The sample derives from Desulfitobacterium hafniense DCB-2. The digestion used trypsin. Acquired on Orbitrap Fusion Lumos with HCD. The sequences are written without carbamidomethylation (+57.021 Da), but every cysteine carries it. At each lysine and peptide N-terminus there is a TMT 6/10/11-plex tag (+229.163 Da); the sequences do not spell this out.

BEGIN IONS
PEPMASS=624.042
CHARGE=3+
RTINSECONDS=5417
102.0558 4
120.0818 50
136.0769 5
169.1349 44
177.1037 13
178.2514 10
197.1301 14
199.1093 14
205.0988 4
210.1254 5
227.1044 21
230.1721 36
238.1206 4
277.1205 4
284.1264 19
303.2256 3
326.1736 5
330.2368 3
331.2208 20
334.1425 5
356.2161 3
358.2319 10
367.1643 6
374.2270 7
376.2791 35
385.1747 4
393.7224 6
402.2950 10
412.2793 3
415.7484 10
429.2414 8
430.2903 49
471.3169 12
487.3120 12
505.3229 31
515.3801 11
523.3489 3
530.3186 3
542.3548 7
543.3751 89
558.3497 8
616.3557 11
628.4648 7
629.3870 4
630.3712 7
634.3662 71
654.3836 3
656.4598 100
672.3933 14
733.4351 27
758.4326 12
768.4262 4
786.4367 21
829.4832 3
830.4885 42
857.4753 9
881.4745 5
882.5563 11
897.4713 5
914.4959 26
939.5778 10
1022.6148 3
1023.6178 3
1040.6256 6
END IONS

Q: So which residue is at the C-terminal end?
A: The residue is lysine (K).

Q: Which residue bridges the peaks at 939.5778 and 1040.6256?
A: A residue mass of 101.0477, that of threonine (T), matches the observed gap of 101.0478.

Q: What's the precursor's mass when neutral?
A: Applying (m/z − 1.00728) × 3 yields 1869.104 Da.

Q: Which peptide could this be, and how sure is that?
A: TVILPEGTPVEEK
Probability correct: 99%

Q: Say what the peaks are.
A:
376.2791  y1
505.3229  y2
634.3662  y3
733.4351  y4
830.4885  y5
415.7484  y5++
331.2208  b1
430.2903  b2
543.3751  b3
656.4598  b4
882.5563  b6
939.5778  b7
1040.6256  b8
487.3120  y2-H2O
616.3557  y3-H2O
412.2793  b2-H2O
1022.6148  b8-H2O
303.2256  a1
402.2950  a2
515.3801  a3
628.4648  a4
169.1349  internal-PV-CO
197.1301  internal-PV
199.1093  internal-TP
227.1044  internal-PE
284.1264  internal-PEG
326.1736  internal-PVE
385.1747  internal-PEGT
102.0558  E immonium
230.1721  whole tag
1023.6178  b8-H2O 13C

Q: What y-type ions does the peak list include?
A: y1, y2, y3, y4 and y5.